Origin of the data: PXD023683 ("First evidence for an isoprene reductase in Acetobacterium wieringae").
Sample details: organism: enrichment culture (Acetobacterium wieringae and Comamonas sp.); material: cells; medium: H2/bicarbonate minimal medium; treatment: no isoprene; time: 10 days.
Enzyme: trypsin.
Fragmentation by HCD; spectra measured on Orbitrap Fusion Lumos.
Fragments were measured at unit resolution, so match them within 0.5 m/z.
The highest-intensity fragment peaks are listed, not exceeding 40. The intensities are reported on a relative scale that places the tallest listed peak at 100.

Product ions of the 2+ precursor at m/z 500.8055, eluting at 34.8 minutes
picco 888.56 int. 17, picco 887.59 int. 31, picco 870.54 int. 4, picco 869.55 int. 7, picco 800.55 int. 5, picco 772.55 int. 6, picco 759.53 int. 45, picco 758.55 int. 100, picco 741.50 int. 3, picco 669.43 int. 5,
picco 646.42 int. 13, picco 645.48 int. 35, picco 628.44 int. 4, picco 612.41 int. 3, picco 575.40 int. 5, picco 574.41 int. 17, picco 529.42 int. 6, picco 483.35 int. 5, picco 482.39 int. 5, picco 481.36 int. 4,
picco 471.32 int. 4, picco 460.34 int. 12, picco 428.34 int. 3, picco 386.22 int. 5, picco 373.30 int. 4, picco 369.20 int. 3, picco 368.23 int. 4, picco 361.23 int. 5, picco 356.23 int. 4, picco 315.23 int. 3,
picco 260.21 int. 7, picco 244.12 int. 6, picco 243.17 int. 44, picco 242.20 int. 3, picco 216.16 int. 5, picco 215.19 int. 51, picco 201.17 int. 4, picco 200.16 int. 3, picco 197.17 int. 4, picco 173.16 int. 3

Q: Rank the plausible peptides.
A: LELANSLLK - 0.99

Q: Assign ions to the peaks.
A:
215.19 → a2
242.20 → y2-H2O
243.17 → b2
260.21 → y2
356.23 → b3
373.30 → y3
460.34 → y4
574.41 → y5
575.40 → y5 iso1
645.48 → y6
646.42 → y6 iso1
758.55 → y7
759.53 → y7 iso1
869.55 → y8-H2O
887.59 → y8
888.56 → y8 iso1

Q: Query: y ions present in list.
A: y2, y3, y4, y5, y6, y7 and y8.